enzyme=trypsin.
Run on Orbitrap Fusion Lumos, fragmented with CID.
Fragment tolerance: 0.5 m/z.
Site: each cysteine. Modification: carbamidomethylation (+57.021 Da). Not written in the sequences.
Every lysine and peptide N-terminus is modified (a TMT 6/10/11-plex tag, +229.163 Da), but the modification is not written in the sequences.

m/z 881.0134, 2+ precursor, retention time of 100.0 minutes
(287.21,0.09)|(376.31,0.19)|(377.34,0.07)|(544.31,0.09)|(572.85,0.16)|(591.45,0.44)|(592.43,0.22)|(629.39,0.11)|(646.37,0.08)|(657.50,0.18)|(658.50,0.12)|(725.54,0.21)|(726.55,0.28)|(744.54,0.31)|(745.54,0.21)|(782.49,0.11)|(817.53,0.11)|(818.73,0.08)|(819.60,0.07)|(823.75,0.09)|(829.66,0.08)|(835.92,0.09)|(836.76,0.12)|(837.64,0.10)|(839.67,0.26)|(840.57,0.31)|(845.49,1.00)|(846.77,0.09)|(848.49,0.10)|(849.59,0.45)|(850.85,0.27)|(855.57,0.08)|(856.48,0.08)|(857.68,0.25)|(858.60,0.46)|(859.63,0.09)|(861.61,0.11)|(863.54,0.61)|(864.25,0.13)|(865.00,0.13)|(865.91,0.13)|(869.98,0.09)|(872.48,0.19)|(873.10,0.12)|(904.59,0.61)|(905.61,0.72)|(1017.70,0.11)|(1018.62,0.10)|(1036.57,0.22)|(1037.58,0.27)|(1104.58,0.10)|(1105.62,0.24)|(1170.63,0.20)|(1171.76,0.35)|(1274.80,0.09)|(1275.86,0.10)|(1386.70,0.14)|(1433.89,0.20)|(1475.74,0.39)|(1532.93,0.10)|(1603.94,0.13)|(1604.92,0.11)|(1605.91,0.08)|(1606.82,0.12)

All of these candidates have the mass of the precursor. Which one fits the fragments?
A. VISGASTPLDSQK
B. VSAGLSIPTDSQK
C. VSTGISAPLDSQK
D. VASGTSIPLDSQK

Chosen: B (VSAGLSIPTDSQK).

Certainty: confident, 99%
Peak assignments:
376.31 y1
591.45 y3
904.59 y6
1017.70 y7
1104.58 y8
1274.80 y10
544.31 b4
657.50 b5
744.54 b6
857.68 b7
1170.63 b10
726.55 b6-H2O
839.67 b7-H2O
829.66 a7
592.43 y3 13C